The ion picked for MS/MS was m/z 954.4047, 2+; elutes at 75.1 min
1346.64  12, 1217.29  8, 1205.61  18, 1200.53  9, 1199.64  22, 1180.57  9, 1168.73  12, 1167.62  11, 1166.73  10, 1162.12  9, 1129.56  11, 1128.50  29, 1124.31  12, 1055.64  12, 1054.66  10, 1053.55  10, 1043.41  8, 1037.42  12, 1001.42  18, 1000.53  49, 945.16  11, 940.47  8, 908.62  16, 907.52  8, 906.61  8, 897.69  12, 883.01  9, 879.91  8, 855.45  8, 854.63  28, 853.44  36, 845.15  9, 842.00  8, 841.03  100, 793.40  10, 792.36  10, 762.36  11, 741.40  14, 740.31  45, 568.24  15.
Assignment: TVMDDFAQFLD[+57.0215]TC[+57.0215]C[+57.0215]K
Probability: 0.90
Mods: carbamidomethylation on D11, carbamidomethylation on C13 and carbamidomethylation on C14 | Formula: C80H122N20O28S3 | Calculated monoisotopic mass: 1906.7900 Da | Precursor mass error: +2.6 ppm | Protein: Albumin (Alb, P07724) | Position in protein: 570-584 | Protein's organism: Mus musculus | Neutral mass: 1906.795 Da | Stretches of unproven order: T1-D5, T12-K15
Peak identities:
568.24	y4
740.31	y5
853.44	y6
1000.53	y7
1128.50	y8
1199.64	y9
1346.64	y10
908.62	b8
1055.64	b9
1168.73	b10
762.36	b7-H2O
1037.42	b9-H2O
741.40	y5 iso1
1001.42	y7 iso1
1129.56	y8 iso1
1200.53	y9 iso1

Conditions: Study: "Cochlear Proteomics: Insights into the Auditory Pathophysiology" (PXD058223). The sample under study is from Mus musculus. Sample details: strain: BALB/c; material: cochlea. Proteins were subjected to digestion with trypsin. Mass spectrometer LTQ Orbitrap Velos, fragmentation CID. Fragment masses are of low resolution, good to about 0.5 m/z.